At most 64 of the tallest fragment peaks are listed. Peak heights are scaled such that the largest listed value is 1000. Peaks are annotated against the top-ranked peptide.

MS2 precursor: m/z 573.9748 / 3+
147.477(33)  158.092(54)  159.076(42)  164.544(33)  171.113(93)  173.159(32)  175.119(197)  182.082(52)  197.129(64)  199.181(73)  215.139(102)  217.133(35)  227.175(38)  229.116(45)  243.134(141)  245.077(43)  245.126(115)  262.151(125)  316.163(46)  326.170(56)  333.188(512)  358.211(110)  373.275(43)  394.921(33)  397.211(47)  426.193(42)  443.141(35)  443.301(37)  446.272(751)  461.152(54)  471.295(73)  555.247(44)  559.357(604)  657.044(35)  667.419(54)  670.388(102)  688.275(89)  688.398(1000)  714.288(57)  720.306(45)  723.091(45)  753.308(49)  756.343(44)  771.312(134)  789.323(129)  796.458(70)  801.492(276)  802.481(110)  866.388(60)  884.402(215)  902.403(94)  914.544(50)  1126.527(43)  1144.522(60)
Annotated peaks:
  175.119 y1
  262.151 y2
  333.188 y3
  446.272 y4
  171.113 b2
  158.092 y1-NH3
  245.126 y2-NH3
  316.163 y3-NH3
Sequence: AVEDYGRNIKQLASR
Confidence in the match: strong, 90%
PTMs: none
Chemical formula: C73H122N24O24
Theoretical neutral mass: 1718.9064 Da
Mass error: -2.2 ppm
Share of listed intensity explained: 29%
Cleavages seen: 5 of 14
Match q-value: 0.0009
Residues whose order the peaks leave open: A1-V2, E3-Q11

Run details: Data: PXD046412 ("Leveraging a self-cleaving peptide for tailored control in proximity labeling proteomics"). Biological source: Homo sapiens. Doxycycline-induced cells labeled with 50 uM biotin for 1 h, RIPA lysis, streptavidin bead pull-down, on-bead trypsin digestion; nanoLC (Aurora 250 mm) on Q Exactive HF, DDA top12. The sample: material: cells; extract: streptavidin pull-down of biotinylated proteins. Enzymatic digestion was performed using trypsin. Measured on Q Exactive HF. The peak lists were processed by MaxQuant, which moves fragments of known charge to their 1+ m/z.